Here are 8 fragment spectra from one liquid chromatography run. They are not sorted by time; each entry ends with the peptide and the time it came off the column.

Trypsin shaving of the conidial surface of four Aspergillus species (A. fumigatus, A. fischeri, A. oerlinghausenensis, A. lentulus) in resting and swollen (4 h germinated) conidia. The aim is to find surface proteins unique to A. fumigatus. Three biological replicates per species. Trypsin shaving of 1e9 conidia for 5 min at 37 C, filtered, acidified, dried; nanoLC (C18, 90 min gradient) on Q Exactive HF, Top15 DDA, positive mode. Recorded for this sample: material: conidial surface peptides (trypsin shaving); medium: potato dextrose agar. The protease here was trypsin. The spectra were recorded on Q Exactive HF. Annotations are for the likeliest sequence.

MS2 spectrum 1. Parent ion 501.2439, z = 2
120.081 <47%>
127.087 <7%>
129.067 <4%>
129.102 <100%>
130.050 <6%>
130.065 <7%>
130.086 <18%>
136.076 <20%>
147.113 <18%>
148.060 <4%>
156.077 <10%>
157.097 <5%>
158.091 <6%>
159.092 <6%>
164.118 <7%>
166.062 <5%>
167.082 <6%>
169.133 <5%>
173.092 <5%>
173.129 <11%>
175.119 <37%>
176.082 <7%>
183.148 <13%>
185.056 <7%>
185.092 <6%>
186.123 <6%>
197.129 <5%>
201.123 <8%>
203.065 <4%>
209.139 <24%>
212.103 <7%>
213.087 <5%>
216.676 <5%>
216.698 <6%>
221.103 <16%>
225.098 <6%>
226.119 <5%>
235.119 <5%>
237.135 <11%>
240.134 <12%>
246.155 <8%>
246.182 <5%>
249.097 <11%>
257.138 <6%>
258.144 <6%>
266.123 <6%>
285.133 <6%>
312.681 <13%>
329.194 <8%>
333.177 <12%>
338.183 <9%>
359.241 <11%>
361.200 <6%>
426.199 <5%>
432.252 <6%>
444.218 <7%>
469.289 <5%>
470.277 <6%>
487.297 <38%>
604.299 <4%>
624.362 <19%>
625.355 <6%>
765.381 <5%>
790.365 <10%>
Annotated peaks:
| m/z | ion |
|---|---|
| 175.12 | y1 |
| 246.16 | y2 |
| 359.24 | y3 |
| 487.30 | y4 |
| 624.36 | y5 |
| 312.68 | y5++ |
| 158.09 | y1-NH3 |
| 469.29 | y4-H2O |
| 470.28 | y4-NH3 |
| 203.07 | a2 |
| 120.08 | Imm-F |
Sequences that fit: {"DDFHQIAR": 0.99}
Elution time: 30.7 minutes

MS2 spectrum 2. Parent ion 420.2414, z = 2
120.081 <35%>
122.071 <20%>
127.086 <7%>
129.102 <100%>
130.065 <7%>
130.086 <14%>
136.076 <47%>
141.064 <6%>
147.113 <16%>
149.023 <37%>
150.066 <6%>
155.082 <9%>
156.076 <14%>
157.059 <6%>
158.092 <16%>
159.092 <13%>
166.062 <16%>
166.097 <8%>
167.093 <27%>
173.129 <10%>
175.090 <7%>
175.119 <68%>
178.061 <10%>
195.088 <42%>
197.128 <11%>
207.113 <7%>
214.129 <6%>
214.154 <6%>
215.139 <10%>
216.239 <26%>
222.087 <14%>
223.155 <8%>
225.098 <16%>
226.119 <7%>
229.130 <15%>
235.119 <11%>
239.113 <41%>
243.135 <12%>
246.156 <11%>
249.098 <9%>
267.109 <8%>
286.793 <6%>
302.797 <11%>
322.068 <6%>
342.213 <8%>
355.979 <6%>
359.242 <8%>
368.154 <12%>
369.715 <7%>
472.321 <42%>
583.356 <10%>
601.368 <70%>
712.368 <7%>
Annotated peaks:
| m/z | ion |
|---|---|
| 175.12 | y1 |
| 246.16 | y2 |
| 359.24 | y3 |
| 472.32 | y4 |
| 601.37 | y5 |
| 369.72 | y6++ |
| 239.11 | b2 |
| 368.15 | b3 |
| 158.09 | y1-NH3 |
| 229.13 | y2-NH3 |
| 342.21 | y3-NH3 |
| 583.36 | y5-H2O |
Sequences that fit: {"THEILAR": 0.99}
Elution time: 29.8 minutes

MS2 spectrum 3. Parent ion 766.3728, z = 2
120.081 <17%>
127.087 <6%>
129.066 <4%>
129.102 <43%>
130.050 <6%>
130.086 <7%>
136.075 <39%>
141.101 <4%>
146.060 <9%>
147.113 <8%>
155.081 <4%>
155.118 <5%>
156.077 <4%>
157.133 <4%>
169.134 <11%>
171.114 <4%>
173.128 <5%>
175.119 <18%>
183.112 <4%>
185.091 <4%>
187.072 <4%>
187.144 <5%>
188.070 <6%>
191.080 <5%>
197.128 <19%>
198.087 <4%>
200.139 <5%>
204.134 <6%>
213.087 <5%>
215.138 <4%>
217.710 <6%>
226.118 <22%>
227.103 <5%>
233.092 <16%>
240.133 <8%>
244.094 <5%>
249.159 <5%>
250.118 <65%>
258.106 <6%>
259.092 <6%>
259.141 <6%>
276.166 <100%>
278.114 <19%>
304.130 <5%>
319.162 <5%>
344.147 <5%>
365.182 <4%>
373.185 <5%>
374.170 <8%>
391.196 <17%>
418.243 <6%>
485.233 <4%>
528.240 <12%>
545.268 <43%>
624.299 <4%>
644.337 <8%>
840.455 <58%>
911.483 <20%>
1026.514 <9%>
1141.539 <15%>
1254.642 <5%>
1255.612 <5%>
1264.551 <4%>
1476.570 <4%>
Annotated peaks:
| m/z | ion |
|---|---|
| 175.12 | y1 |
| 276.17 | y2 |
| 545.27 | y5 |
| 644.34 | y6 |
| 840.46 | y8 |
| 911.48 | y9 |
| 1026.51 | y10 |
| 1254.64 | y12 |
| 278.11 | b2 |
| 391.20 | b3 |
| 1141.54 | b11 |
| 259.14 | y2-NH3 |
| 528.24 | y5-NH3 |
| 373.19 | b3-H2O |
| 374.17 | b3-NH3 |
| 250.12 | a2 |
| 127.09 | int(PG-CO) |
| 155.08 | int(PG) |
| 169.13 | int(PV-CO) |
| 187.07 | int(DA) |
| 197.13 | int(PV) |
| 344.15 | int(LDD) |
| 136.08 | Imm-Y |
Sequences that fit: {"NYLDDAPVVPGDTR": 0.99}
Elution time: 46.2 minutes

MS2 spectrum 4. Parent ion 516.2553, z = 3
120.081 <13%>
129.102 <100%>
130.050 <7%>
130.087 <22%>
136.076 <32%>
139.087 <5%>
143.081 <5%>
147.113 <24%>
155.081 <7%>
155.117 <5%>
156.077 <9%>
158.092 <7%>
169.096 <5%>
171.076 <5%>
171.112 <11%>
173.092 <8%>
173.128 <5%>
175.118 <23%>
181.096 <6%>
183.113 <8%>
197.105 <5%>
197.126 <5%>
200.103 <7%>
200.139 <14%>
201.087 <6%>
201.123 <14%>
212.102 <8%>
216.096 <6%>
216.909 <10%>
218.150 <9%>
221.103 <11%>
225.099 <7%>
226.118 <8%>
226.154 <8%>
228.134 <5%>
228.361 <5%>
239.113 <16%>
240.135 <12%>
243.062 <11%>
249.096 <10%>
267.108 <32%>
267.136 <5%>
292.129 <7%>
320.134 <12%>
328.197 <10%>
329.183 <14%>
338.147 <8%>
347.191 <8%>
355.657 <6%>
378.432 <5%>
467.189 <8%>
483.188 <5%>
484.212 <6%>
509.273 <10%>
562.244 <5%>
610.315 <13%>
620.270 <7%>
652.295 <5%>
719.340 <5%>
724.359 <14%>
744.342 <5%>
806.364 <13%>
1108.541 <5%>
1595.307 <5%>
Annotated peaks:
| m/z | ion |
|---|---|
| 147.11 | y1 |
| 218.15 | y2 |
| 509.27 | y4 |
| 610.32 | y5 |
| 724.36 | y6 |
| 267.11 | b2 |
| 338.15 | b3 |
| 467.19 | b4 |
| 355.66 | b6++ |
| 129.10 | y1-H2O |
| 130.09 | y1-NH3 |
| 200.14 | y2-H2O |
| 201.12 | y2-NH3 |
| 328.20 | y3-H2O |
| 329.18 | y3-NH3 |
| 249.10 | b2-H2O |
| 320.13 | b3-H2O |
| 806.36 | b7-NH3 |
| 239.11 | a2 |
| 136.08 | Imm-Y |
Sequences that fit: {"HEAEKDLNTYQAK": 0.99}
Elution time: 25.7 minutes

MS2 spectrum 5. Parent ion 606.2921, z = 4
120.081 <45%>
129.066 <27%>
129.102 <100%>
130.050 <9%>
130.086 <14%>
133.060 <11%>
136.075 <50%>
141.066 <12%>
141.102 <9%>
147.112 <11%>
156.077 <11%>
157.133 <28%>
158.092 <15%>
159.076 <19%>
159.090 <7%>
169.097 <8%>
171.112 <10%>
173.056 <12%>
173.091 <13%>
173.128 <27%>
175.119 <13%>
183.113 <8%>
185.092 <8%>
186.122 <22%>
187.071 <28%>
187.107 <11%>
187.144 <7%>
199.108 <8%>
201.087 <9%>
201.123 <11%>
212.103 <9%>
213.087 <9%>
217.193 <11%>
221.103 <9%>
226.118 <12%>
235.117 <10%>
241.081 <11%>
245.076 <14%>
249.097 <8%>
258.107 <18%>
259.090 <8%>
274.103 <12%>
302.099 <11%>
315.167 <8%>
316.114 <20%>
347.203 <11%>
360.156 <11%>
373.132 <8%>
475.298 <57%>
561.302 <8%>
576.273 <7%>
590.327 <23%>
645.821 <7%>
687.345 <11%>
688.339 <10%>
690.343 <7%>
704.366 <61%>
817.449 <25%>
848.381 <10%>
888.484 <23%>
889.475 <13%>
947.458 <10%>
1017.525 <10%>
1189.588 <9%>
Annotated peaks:
| m/z | ion |
|---|---|
| 147.11 | y1 |
| 475.30 | y4 |
| 590.33 | y5 |
| 704.37 | y6 |
| 817.45 | y7 |
| 888.48 | y8 |
| 1017.53 | y9 |
| 1189.59 | y11 |
| 645.82 | y12++ |
| 129.07 | b2 |
| 258.11 | b3 |
| 848.38 | b8 |
| 947.46 | b9 |
| 129.10 | y1-H2O |
| 130.09 | y1-NH3 |
| 687.35 | y6-NH3 |
| 274.10 | int(TGD) |
| 302.10 | int(GDE) |
| 315.17 | int(GKE) |
| 316.11 | int(GEE) |
| 373.13 | int(GDEA) |
| 120.08 | Imm-F |
Sequences that fit: {"AGEEFGKEVNATGDEAINN[Deamidated]ARTK": 0.98}
Elution time: 41.5 minutes

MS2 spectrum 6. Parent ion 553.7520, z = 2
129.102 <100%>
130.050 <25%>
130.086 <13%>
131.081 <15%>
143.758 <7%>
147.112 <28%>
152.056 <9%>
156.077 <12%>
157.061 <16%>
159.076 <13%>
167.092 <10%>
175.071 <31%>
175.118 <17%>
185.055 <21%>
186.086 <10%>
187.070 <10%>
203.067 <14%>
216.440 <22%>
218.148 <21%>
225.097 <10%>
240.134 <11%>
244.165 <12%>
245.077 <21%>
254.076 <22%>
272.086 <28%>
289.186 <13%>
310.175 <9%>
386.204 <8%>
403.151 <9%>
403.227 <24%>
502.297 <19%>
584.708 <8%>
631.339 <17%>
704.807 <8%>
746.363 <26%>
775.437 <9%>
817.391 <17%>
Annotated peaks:
| m/z | ion |
|---|---|
| 147.11 | y1 |
| 218.15 | y2 |
| 289.19 | y3 |
| 403.23 | y4 |
| 502.30 | y5 |
| 631.34 | y6 |
| 746.36 | y7 |
| 817.39 | y8 |
| 203.07 | b2 |
| 129.10 | y1-H2O |
| 130.09 | y1-NH3 |
| 386.20 | y4-NH3 |
| 185.06 | b2-H2O |
| 272.09 | b3-H2O |
| 175.07 | a2 |
| 131.08 | int(SA-CO) |
| 159.08 | int(SA) |
| 186.09 | int(NA) |
| 187.07 | int(AD) |
| 245.08 | int(DE) |
Sequences that fit: {"DSSADEVNAAK": 0.99}
Elution time: 21.8 minutes

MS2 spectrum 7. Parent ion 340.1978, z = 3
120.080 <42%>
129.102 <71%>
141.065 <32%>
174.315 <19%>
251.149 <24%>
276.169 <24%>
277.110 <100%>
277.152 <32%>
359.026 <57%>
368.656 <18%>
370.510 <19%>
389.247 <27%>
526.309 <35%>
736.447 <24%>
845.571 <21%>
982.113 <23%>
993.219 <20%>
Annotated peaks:
| m/z | ion |
|---|---|
| 276.17 | y2 |
| 389.25 | y3 |
| 526.31 | y4 |
| 736.45 | y6 |
Sequences that fit: {"ANPPIHLTR": 0.99}
Elution time: 38.0 minutes

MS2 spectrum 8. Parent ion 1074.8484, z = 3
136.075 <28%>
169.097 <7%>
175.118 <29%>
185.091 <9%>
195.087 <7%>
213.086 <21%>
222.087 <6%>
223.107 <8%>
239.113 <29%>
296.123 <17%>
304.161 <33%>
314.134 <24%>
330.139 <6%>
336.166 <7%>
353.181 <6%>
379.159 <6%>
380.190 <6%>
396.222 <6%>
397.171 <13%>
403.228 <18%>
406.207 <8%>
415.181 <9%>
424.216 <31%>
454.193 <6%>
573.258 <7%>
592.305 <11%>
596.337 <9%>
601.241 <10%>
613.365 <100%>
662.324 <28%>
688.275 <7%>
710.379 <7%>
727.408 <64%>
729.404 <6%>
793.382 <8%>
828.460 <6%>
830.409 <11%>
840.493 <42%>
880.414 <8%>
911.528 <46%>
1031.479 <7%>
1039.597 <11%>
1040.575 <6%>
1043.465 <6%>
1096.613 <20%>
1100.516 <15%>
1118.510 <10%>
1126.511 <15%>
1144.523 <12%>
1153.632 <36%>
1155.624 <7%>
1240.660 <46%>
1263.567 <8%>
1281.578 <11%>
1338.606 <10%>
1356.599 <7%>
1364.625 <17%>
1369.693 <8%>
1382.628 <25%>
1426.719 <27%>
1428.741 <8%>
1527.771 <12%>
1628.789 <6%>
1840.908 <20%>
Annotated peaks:
| m/z | ion |
|---|---|
| 175.12 | y1 |
| 304.16 | y2 |
| 403.23 | y3 |
| 613.37 | y5 |
| 727.41 | y6 |
| 840.49 | y7 |
| 911.53 | y8 |
| 1096.61 | y10 |
| 1153.63 | y11 |
| 1240.66 | y12 |
| 1369.69 | y13 |
| 1426.72 | y14 |
| 1527.77 | y15 |
| 1840.91 | y18 |
| 239.11 | b2 |
| 336.17 | b3 |
| 662.32 | b7 |
| 380.19 | b8++ |
| 830.41 | b9 |
| 1031.48 | b11 |
| 1118.51 | b12 |
| 1281.58 | b13 |
| 1382.63 | b14 |
| 596.34 | y5-NH3 |
| 710.38 | y6-NH3 |
| 1100.52 | b12-H2O |
| 1263.57 | b13-H2O |
| 1364.63 | b14-H2O |
| 169.10 | int(AP) |
| 185.09 | int(PD-CO) |
| 213.09 | int(PD) |
| 296.12 | int(TPD-H2O) |
| 314.13 | int(TPD) |
| 330.14 | int(SGGQ) |
| 353.18 | int(PPGT) |
| 396.22 | int(ALNP) |
| 415.18 | int(TPDT) |
| 424.22 | int(PPGTA) |
| 601.24 | int(PDTTGE) |
| 136.08 | Imm-Y |
Sequences that fit: {"THPPGTAPASNSYTPDTTGESGGQALNPLVER": 0.99}
Elution time: 47.4 minutes